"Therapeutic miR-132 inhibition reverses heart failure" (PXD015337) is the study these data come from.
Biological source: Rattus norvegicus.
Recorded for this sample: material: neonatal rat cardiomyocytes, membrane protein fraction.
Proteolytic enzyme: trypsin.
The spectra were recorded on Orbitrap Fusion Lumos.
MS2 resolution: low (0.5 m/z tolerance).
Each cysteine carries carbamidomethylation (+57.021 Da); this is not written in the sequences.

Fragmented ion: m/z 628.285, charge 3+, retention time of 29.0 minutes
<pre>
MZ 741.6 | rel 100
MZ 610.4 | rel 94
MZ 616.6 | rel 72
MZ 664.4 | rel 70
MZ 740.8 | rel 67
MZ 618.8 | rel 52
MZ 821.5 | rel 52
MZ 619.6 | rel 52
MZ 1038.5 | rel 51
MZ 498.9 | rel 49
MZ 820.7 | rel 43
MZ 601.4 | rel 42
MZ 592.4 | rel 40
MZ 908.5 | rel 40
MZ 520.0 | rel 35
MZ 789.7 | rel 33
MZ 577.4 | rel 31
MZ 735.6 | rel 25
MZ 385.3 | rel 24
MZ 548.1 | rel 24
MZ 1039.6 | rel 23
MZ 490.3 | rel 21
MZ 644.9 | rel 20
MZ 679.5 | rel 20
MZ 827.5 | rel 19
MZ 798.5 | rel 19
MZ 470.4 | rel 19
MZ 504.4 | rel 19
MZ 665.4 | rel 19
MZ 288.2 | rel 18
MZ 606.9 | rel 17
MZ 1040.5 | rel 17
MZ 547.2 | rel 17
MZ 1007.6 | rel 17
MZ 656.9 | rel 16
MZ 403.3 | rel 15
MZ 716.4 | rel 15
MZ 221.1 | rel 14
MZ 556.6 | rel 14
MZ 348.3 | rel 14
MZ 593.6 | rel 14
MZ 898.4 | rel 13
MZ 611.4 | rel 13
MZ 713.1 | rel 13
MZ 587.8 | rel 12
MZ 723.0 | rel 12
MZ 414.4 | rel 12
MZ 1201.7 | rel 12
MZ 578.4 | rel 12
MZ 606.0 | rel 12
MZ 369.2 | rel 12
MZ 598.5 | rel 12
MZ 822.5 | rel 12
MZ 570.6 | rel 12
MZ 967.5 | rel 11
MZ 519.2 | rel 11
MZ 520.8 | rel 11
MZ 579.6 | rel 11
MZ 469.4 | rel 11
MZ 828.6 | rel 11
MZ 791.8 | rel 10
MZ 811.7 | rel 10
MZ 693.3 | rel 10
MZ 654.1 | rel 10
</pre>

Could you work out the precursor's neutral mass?
Neutral mass: 1881.833 Da; formula: (m/z − 1.00728) × 3.

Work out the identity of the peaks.
y2 +IR at 288.2; y4 +SD at 490.3; y5 +S at 577.4; y6 +S at 664.4; y7 +Y at 827.5; y7²⁺ at 414.4; y8 +A at 898.4; y12²⁺ at 656.9; y15²⁺ +CPA at 820.7; b11²⁺ at 610.4; b12²⁺ +S at 654.1; b15²⁺ +SSD at 798.5; b9-H2O at 967.5; b10-H2O²⁺ at 520.0; b11-H2O²⁺ at 601.4; b12-H2O²⁺ at 644.9; y3-H2O or b3-H2O at 385.3; y3 or b3 at 403.3; b14²⁺ or y14²⁺ at 740.8; y5+i at 578.4; y6+i at 665.4; y7+i at 828.6

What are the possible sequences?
{"EICPAGHGYAYSSSDIR": 0.99}

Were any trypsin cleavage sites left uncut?
No missed sites.

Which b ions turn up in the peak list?
b11, b12 and b15.

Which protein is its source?
Latent-transforming growth factor beta-binding protein 2 (Ltbp2, O35806), residues 708 to 724; number of other genes with the same peptide: 1.

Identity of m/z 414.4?
m/z: 414.4 | Ion: y7²⁺ | Description: the last 7 residues (YSSSDIR), charge 2+